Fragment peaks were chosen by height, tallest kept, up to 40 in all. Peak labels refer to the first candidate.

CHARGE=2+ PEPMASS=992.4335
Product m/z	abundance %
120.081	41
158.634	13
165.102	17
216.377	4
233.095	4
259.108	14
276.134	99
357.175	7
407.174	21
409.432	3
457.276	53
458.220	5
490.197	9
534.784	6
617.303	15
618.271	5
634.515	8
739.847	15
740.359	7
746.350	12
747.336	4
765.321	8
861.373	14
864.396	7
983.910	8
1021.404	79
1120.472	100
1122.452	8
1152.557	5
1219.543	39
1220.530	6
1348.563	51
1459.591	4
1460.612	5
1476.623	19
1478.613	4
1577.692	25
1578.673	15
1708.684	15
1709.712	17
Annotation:
mz,ion
457.28,y4+
617.30,y5+ +C(cam)
746.35,y6+ +E
861.37,y7+ +D
1021.40,y8+ +C(cam)
1120.47,y9+ +V
1219.54,y10+ +V
1577.69,y13+ +TQE
276.13,b2+ +FQ
407.17,b3+ +M
765.32,b6+ +TQE
864.40,b7+ +V
259.11,b2-NH3+
618.27,b5-H2O+
983.91,p-NH3++
233.10,internal-MT
357.18,internal-QEV
490.20,internal-MTQE
120.08,imm F
Proposed peptide: FQMTQEVVC(cam)DEC(cam)PNVK (99%)
PTMs: carbamidomethylation on C9 and carbamidomethylation on C12 | Elemental formula: C82H130N22O29S3 | Monoisotopic mass: 1982.8536 Da | Bonds covered: 9 of 15 | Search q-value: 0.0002 | Protein's organism: Homo sapiens

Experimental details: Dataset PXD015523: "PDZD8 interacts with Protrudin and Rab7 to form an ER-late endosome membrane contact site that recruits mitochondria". The sample material stems from Homo sapiens. Conditions of this sample: strain: HCT116; material: cells; treatment: DSP crosslinking; extract: immunoprecipitation, on-bead tryptic digest. The protease used was trypsin. Spectra were acquired on Q Exactive Plus. The peak lists were processed by MaxQuant, which moves fragments of known charge to their 1+ m/z.